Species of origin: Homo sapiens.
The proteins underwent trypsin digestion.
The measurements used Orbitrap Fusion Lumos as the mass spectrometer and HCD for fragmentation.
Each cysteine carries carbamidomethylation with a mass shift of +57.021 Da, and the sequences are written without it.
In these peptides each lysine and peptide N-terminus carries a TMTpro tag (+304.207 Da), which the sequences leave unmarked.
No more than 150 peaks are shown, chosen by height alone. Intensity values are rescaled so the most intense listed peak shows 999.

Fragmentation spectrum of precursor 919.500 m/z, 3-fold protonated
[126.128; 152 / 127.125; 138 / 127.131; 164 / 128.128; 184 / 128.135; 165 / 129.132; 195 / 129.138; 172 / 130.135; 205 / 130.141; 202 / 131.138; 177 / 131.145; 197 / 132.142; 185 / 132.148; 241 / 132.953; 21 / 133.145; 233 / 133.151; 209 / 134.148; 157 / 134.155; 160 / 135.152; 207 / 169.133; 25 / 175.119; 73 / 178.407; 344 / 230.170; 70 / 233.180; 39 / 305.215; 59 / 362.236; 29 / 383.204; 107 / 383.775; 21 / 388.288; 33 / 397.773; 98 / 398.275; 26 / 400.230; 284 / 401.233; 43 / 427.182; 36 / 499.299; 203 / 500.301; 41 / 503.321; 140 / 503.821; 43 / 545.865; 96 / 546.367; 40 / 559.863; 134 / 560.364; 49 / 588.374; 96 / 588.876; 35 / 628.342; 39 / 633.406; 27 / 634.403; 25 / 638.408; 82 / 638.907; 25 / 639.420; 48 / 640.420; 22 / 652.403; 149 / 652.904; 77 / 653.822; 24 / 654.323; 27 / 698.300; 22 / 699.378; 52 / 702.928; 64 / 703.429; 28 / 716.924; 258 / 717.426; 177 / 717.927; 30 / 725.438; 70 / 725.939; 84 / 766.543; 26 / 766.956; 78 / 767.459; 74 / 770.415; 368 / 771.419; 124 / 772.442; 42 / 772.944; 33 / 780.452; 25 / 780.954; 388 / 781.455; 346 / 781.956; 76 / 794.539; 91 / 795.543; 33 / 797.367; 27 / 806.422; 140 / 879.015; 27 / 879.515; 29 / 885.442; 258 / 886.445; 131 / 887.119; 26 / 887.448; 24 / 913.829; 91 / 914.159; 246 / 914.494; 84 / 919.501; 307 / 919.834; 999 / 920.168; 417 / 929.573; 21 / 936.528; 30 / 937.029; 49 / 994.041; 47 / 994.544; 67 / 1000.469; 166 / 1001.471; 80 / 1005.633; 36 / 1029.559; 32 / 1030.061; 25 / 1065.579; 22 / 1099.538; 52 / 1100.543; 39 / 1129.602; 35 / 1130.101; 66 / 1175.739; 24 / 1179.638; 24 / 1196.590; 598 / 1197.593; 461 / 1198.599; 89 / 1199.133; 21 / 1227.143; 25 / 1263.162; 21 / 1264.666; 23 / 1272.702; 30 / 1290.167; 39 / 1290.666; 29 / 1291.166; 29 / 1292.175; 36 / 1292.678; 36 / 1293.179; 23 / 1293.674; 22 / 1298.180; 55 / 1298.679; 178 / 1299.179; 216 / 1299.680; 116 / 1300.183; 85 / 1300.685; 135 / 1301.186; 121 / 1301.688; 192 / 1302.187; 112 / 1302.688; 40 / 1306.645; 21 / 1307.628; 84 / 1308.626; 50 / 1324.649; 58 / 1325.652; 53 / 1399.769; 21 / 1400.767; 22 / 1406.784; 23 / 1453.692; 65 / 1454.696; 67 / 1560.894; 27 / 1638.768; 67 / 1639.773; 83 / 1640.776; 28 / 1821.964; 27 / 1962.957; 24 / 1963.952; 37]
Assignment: GKPNIGQEQPVDDAAEVPQR - 0.99
Modifications: only the fixed ones; Intensity explained: 70%; Organism: Homo sapiens; Measured neutral mass: 2755.478 Da
What each peak is: y_1 +R (175.119); y_3 +PQ (400.230); y_4 +V (499.299); y_5 +E (628.342); y_6 +A (699.378); y_7 +A (770.415); y_8 +D (885.442); y_9 +D (1000.469); y_10 +V (1099.538); y_11 +P (1196.590); y_12 +Q (1324.649); y_13 +E (1453.692); y_15 +GQ (1638.768); y_18 +PNI (1962.957); b_1 +G (362.236); b_2 +K (794.539); b_2^2+ (397.773); b_4 +PN (1005.633); b_4^2+ (503.321); b_5^2+ +I (559.863); b_6 +G (1175.739); b_6^2+ (588.374); b_7^2+ +Q (652.403); b_8^2+ +E (716.924); b_9 +Q (1560.894); b_9^2+ (780.954); b_11^2+ +PV (879.015); b_12^2+ +D (936.528); b_13^2+ +D (994.041); b_14^2+ +A (1029.559); b_16^2+ +AE (1129.602); y_3-NH3 (383.204); y_12-H2O (1306.645); y_12-NH3 (1307.628); y_12-H2O^2+ (653.822); b_9-NH3^2+ (772.442); a_2 (766.543); precursor-NH3^3+ (913.829); precursor^3+ (919.501); internal PVDD (427.182); tag ion (305.215); reporter ion (126.128); reporter ion (127.125); reporter ion (127.131); reporter ion (128.128); reporter ion (128.135); reporter ion (129.132); reporter ion (129.138); reporter ion (130.135); reporter ion (130.141); reporter ion (131.138); reporter ion (131.145); reporter ion (132.142); reporter ion (132.148); reporter ion (133.145); reporter ion (133.151); reporter ion (134.148); reporter ion (134.155); reporter ion (135.152); b_2^2+ M+1 (398.275); y_3 M+1 (401.233); y_4 M+1 (500.301); b_4^2+ M+1 (503.821); b_5^2+ M+1 (560.364); b_6^2+ M+1 (588.876); b_7^2+ M+1 (652.904); y_12-H2O^2+ M+1 (654.323); b_8^2+ M+1 (717.426); b_8^2+ M+2 (717.927); y_7 M+1 (771.419); b_9-NH3^2+ M+1 (772.944); b_9^2+ M+1 (781.455); b_9^2+ M+2 (781.956); b_2 M+1 (795.543); b_11^2+ M+1 (879.515); y_8 M+1 (886.445); y_8 M+2 (887.448); precursor-NH3^3+ M+1 (914.159); precursor-NH3^3+ M+2 (914.494); b_12^2+ M+1 (937.029); b_13^2+ M+1 (994.544); y_9 M+1 (1001.471); b_14^2+ M+1 (1030.061); y_10 M+1 (1100.543); b_16^2+ M+1 (1130.101); y_11 M+1 (1197.593); y_11 M+2 (1198.599); y_12-NH3 M+1 (1308.626); y_12 M+1 (1325.652); y_13 M+1 (1454.696); y_15 M+1 (1639.773); y_15 M+2 (1640.776); y_18 M+1 (1963.952)